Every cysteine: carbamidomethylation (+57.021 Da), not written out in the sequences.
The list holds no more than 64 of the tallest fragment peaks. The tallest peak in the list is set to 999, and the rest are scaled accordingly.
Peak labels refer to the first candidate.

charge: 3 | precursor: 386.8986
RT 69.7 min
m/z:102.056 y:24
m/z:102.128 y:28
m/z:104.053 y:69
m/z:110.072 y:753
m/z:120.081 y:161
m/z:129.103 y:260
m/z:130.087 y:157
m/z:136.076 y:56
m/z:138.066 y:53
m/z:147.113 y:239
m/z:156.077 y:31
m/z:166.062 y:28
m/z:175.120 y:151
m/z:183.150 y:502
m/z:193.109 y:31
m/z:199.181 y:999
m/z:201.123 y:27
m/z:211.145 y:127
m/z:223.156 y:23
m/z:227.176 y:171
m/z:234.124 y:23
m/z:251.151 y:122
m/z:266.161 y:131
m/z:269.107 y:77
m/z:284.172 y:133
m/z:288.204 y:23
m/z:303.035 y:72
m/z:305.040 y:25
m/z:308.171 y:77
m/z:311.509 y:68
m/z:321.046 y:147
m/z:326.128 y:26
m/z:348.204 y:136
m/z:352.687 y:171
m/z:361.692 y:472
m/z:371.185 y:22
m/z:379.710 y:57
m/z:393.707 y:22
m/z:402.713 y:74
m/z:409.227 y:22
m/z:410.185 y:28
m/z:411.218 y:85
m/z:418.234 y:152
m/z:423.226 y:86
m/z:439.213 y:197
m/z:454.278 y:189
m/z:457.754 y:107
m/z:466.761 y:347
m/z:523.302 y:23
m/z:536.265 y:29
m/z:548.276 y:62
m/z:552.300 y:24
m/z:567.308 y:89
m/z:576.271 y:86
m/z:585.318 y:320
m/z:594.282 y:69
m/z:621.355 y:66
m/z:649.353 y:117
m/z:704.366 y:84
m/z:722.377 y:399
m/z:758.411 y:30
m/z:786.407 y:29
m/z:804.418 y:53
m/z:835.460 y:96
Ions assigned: y1 +K 147.113, y2 +H 284.172, y4 +GL 454.278, y5 +M 585.318, y6 +H 722.377, y6 2+ 361.692, y7 +L 835.460, y7 2+ 418.234, y8 2+ +P 466.761, y8 3+ 311.509, y9 2+ +L 523.302, b2 +LL 227.176, y1-H2O 129.103, y1-NH3 130.087, y2-H2O 266.161, a2 199.181, int. LP-CO 183.150, int. LP 211.145, int. LH-CO 223.156, int. LH 251.151, int. HM 269.107, int. GLH 308.171, int. HMG 326.128, int. PLH 348.204, int. LHMG 439.213, int. PLHMG 536.265, int. PLHMGL 649.353, Imm-M 104.053, Imm-H 110.072
Assignment: LLPLHMGLHK (secure)
Modified residues: none
Precursor error: -0.3 ppm
Bonds covered: 8 of 9
Protein match: Protein-glutamine gamma-glutamyltransferase 2 (TGM2, P21980)
Location: 654-663
Neutral mass: 1157.674 Da

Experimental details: Taxonomy: Homo sapiens. Conditions of this sample: material: kidney tissue; method: LC-MS/MS, Q Exactive HF. Spectra were acquired by HCD fragmentation.